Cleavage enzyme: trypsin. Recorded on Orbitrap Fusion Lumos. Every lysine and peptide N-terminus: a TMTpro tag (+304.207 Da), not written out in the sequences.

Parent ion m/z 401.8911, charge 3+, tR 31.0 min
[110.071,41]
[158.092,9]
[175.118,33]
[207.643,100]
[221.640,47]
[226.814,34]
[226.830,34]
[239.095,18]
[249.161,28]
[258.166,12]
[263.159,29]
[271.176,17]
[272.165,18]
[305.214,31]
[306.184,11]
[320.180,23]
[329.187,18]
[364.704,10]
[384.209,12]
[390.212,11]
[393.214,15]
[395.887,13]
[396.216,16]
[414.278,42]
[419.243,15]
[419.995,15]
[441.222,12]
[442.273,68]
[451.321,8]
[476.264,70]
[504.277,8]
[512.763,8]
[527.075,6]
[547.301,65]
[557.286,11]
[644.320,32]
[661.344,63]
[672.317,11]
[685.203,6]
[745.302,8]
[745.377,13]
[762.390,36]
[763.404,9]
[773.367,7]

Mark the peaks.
[(110.071, "immonium H"), (158.092, "y1-17"), (175.118, "y1"), (221.640, "b1^2"), (263.159, "b2-18^2"), (271.176, "y2-17"), (272.165, "b2^2"), (305.214, "cleaved tag"), (320.180, "b3-18^2"), (329.187, "b3^2"), (364.704, "b4^2"), (384.209, "b5-18^2"), (393.214, "b5^2"), (395.887, "precursor-18^3"), (396.216, "precursor-17^3"), (414.278, "a1"), (419.243, "y3"), (442.273, "b1"), (476.264, "y4"), (547.301, "y5"), (644.320, "y6-17"), (661.344, "y6"), (762.390, "y7")]

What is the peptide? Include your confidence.
HTNAGMLR [99%]

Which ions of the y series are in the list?
y1, y3, y4, y5, y6 and y7.